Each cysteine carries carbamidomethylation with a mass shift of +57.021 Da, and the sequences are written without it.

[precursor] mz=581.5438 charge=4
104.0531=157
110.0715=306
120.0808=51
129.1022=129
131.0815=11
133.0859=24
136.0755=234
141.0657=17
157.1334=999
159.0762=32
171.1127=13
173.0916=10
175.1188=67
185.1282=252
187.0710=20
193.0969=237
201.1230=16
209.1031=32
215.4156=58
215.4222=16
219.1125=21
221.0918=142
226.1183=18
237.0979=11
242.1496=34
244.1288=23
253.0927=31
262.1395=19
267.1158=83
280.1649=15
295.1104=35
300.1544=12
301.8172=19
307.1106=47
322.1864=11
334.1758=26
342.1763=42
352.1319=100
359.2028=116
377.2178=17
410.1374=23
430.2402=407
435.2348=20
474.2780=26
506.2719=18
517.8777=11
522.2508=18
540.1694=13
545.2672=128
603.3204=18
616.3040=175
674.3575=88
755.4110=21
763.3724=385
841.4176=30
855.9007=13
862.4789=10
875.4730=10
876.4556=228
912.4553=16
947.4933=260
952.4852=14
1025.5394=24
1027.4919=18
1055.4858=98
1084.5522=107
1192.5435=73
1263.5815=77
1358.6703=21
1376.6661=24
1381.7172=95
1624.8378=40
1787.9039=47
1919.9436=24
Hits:
1) ALGYMYDKPTVHALFADAPSR, probability 0.99
Modifications: none; Mass error: -0.3 ppm; Intensity explained: 83%; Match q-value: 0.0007; Protein: Large ribosomal subunit protein bL17 (rplQ, P73296); Residues: 66-86; Organism: Synechocystis sp.
Fragment ions:
- 104.0531: imm(M)
- 110.0715: imm(H)
- 120.0808: imm(F)
- 136.0755: imm(Y)
- 157.1334: a_2
- 159.0762: int(AD-CO)
- 171.1127: int(LG)
- 175.1188: y_1
- 185.1282: b_2
- 187.0710: int(AD)
- 193.0969: int(GY-CO)
- 201.1230: int(TV)
- 209.1031: int(HA)
- 219.1125: int(FA)
- 221.0918: int(GY)
- 242.1496: b_3
- 244.1288: int(DK)
- 267.1158: int(YM-CO)
- 295.1104: int(YM)
- 322.1864: int(HAL)
- 334.1758: int(LGY)
- 342.1763: y_3-NH3
- 352.1319: int(GYM)
- 359.2028: y_3
- 410.1374: int(MYD)
- 430.2402: y_4
- 435.2348: int(PTVH)
- 506.2719: int(PTVHA)
- 545.2672: y_5
- 616.3040: y_6
- 755.4110: y_14++
- 763.3724: y_7
- 876.4556: y_8
- 947.4933: y_9
- 1084.5522: y_10
- 1376.6661: b_12
- 1381.7172: y_13
- 1624.8378: y_15
- 1787.9039: y_16

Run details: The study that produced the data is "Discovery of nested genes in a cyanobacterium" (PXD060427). In terms of species, the sample is from Synechocystis sp. PCC 6803. Conditions of this sample: strain: PCC 6803 wild type; material: cells; genotype: wild type carrying rhamnose-inducible FLAG-tagged protein plasmid; medium: CD medium, high-density cultivation; time: 24 h after rhamnose induction; extract: anti-FLAG co-immunoprecipitation eluate. The proteins underwent trypsin digestion. Measured on Q Exactive HF. Fragments with a clear isotope pattern were recalculated as singly charged ions.